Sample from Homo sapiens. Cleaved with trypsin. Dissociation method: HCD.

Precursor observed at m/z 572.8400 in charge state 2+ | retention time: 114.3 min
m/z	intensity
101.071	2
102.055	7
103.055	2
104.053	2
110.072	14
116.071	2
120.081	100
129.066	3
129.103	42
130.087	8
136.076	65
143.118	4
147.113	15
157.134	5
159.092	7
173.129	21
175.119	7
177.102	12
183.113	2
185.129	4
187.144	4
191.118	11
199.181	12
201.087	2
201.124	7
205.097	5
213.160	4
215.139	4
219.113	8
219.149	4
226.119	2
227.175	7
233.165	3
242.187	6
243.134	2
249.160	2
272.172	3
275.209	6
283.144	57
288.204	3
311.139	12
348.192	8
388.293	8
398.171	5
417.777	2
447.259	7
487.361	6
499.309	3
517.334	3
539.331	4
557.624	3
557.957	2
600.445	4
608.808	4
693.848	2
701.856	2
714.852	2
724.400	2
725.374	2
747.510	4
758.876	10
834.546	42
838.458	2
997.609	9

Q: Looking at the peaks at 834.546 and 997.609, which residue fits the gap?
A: It works out to 163.063, which fits tyrosine (Y) (residue mass 163.063).

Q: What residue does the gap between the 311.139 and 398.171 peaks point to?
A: The observed gap, 87.032, agrees with the residue mass of serine (S), 87.032.

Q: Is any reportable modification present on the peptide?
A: No, there is none to report.

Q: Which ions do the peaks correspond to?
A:
147.113 y1
275.209 y2
388.293 y3
487.361 y4
600.445 y5
747.510 y6
834.546 y7
417.777 y7++
997.609 y8
499.309 y8++
311.139 b2
398.171 b3
129.103 y1-H2O
130.087 y1-NH3
283.144 a2
213.160 int LV
242.187 int LK
348.192 int SFL
447.259 int SFLV
120.081 imm. F
136.076 imm. Y

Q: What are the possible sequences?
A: FYSFLVLKK [99%]